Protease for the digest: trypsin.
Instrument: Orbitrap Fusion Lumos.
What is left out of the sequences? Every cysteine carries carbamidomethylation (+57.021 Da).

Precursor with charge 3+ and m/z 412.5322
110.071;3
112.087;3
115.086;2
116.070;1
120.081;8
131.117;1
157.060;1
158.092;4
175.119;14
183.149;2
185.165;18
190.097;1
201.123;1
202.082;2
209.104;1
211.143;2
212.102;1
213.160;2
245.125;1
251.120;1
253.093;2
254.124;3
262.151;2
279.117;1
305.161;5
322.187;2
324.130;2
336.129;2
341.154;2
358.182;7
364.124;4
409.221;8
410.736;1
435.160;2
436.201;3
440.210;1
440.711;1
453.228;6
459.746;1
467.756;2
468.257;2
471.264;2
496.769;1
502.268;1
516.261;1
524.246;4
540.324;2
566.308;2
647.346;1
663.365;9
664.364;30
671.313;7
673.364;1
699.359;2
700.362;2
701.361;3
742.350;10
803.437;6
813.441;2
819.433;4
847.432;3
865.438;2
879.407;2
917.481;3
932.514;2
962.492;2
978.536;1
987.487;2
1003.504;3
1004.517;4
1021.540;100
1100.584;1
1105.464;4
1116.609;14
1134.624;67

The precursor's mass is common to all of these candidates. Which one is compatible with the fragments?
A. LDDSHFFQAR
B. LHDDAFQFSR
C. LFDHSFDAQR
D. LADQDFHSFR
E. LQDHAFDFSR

Final answer: E, LQDHAFDFSR.

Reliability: 99%
Peak labels: {"175.119": "y1", "742.350": "y6", "120.081": "imm(F)", "409.221": "y3", "671.313": "y5", "524.246": "y4", "1105.464": "y9-17", "158.092": "y1-17", "110.071": "imm(H)", "112.087": "imm(R-17)", "262.151": "y2", "879.407": "y7", "440.711": "y7(2+)+i", "440.210": "y7(2+)", "245.125": "y2-17"}